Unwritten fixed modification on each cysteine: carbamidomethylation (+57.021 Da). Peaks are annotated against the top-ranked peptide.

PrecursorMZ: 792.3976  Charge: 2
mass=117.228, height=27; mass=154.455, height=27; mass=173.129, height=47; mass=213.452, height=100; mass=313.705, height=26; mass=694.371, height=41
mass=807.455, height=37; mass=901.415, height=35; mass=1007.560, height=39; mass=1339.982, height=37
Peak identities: 694.37 y5, 807.46 y6 +I, 1007.56 y8 +SI, 173.13 a2
Proposed peptide: TVDNM(+15.99)SIISWFVR (prob. 0.90)
Formula: C71H110N18O21S
Precursor error: -0.5 ppm
Intensity explained: 39%
Protein: 1-acyl-sn-glycerol-3-phosphate acyltransferase beta (Agpat2, Q8K3K7)
Protein's organism: Mus musculus

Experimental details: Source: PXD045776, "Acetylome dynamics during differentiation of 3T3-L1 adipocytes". Sampled organism(s): Mus musculus. Sample conditions: strain: 3T3-L1; material: differentiating adipocyte cells; extract: acetyl-lysine peptide immunoaffinity enrichment. The peptides come from proteins digested with trypsin. Measured on Q Exactive HF.